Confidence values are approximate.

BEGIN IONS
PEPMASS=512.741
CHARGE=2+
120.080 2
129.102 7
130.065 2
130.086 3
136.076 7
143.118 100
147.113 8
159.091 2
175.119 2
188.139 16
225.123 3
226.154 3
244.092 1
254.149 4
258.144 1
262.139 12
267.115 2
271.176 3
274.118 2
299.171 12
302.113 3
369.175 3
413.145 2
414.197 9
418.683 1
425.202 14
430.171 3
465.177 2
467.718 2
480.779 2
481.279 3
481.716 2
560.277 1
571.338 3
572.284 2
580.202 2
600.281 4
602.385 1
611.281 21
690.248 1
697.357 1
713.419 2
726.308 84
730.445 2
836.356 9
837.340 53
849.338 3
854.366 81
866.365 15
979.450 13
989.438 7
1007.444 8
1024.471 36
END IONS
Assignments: 147.11 is y(1), 262.14 is y(2), 425.20 is y(3), 611.28 is y(4), 726.31 is y(5), 854.37 is y(6), 299.17 is b(2), 414.20 is b(3), 600.28 is b(4), 129.10 is y(1)-18, 130.09 is y(1)-17, 836.36 is y(6)-18, 837.34 is y(6)-17, 418.68 is y(6)-18^2, 143.12 is a(1), 271.18 is a(2), 572.28 is a(4), 1024.47 is p, 244.09 is int(QD), 274.12 is int(DW-28), 302.11 is int(DW), 430.17 is int(QDW), 465.18 is int(DWY), 580.20 is int(DWYD), 136.08 is Y immonium, 159.09 is W immonium
Proposed sequence: (+57.02)-IQDWYDK
How sure: 90%
Not ruled out: none close
Formula: C47H65N11O15
Monoisotopic mass: 1023.4662 Da
Cleavages seen: 6 of 6
Protein match: Keratin, type I cytoskeletal 9 (KRT9, P35527)
Position in protein: 185-191
Taxon: Homo sapiens
Neutral mass: 1023.467 Da

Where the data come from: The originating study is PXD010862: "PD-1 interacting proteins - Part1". The sample derives from Mus musculus. Sample details: material: CD4+ effector T cells; extract: Strep-Tactin affinity purification of PD-1 complexes. The enzyme used for digestion was trypsin. Instrument | Orbitrap Fusion Lumos. Where isotope peaks gave a fragment's charge, it was converted to its singly charged m/z.